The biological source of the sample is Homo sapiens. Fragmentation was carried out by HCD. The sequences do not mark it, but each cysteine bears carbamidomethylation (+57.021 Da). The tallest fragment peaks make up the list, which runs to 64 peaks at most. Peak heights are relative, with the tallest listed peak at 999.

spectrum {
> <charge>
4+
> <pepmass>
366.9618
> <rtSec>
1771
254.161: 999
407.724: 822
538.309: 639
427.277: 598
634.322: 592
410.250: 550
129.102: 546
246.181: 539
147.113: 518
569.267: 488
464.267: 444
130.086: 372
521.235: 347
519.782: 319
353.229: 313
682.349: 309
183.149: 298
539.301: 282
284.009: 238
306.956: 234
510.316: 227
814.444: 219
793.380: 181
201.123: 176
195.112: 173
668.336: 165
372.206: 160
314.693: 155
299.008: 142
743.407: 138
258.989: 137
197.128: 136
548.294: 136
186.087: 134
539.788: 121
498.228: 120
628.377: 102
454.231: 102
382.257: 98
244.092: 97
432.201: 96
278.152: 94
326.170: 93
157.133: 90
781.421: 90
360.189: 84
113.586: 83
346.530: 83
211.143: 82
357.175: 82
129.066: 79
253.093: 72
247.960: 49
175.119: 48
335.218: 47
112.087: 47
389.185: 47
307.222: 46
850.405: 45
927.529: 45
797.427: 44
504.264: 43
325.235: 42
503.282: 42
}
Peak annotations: b2 = 254.16, y7++ = 407.72, b5 = 538.31, b4 = 410.25, y1-H2O = 129.10, y2 = 246.18, y1 = 147.11, y8++ = 464.27, y1-NH3 = 130.09, y9-NH3++ = 519.78, b3 = 353.23, a5 = 510.32, y7 = 814.44, y6++ = 372.21, y5++ = 314.69, y6 = 743.41, PV internal = 197.13, y10-NH3++ = 548.29, GQ internal = 186.09, DRPE internal = 498.23, y5 = 628.38, a4 = 382.26, PEV internal = 326.17, b3-H2O = 335.22, imm. R-NH3 = 112.09, y8 = 927.53, a3 = 325.24
Proposed peptide: RPVGQLADRPEVK, probability 0.99
Modifications: none
Error: -1.9 ppm
Share of listed intensity explained: 57%
Protein's organism: Homo sapiens
Measured neutral mass: 1463.818 Da
Order not fixed by the main ion series: R1-P2, R9-E11